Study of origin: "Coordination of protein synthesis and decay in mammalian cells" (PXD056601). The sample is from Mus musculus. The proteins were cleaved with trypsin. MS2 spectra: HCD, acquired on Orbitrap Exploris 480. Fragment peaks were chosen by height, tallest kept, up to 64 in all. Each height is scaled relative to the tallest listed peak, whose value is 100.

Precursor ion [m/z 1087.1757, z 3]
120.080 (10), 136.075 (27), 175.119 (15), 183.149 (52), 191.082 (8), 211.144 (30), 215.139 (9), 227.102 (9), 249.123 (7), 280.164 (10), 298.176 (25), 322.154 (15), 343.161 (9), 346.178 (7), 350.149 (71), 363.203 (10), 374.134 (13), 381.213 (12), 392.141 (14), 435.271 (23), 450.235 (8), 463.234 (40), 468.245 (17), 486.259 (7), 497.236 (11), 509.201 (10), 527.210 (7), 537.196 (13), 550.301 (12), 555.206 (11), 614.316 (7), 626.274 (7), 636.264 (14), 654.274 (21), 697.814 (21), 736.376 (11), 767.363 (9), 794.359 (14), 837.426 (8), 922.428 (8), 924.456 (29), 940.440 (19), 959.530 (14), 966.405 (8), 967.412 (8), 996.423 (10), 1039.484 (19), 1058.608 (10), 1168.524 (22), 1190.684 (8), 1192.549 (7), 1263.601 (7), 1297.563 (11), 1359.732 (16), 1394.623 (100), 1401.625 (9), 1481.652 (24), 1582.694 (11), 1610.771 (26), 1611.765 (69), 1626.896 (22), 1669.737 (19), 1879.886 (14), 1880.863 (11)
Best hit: EFDYVINDLTAVPISTSPEEDSTWDFLR
Conf.: 0.99
Other possibilities: none close
Modified residues: none | Molecular formula: C147H215N33O51 | Precursor mass error: -5.9 ppm | Bond coverage: 19 of 27 | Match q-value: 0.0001 | From protein: Spermine synthase (Sms, P97355) | Residues: 269-296 | Order not shown by the fragments: E1-D3, N7-D8, L9-V12, P13-I14, F26-L27
Interpreted peaks: {"1394.62": "y11", "183.15": "PI-CO internal", "211.14": "PI internal", "924.46": "y7", "136.08": "imm(Y)", "298.18": "PIS internal", "1481.65": "y12", "435.27": "y3", "1168.52": "y9", "654.27": "b5", "697.81": "y11++", "1669.74": "y14", "1039.48": "y8", "940.44": "y16++", "175.12": "y1", "636.26": "b5-H2O", "1879.89": "y16", "392.14": "b3", "374.13": "b3-H2O", "537.20": "b4-H2O", "550.30": "y4", "1297.56": "y10", "1582.69": "y13", "736.38": "y5", "555.21": "b4", "120.08": "imm(F)", "280.16": "PIS-H2O internal", "996.42": "b8", "767.36": "b6", "227.10": "PE internal", "343.16": "IND internal", "215.14": "LT internal", "837.43": "y6", "486.26": "PISTS internal", "1263.60": "b11-H2O", "1192.55": "b10-H2O", "249.12": "a2", "527.21": "a4"}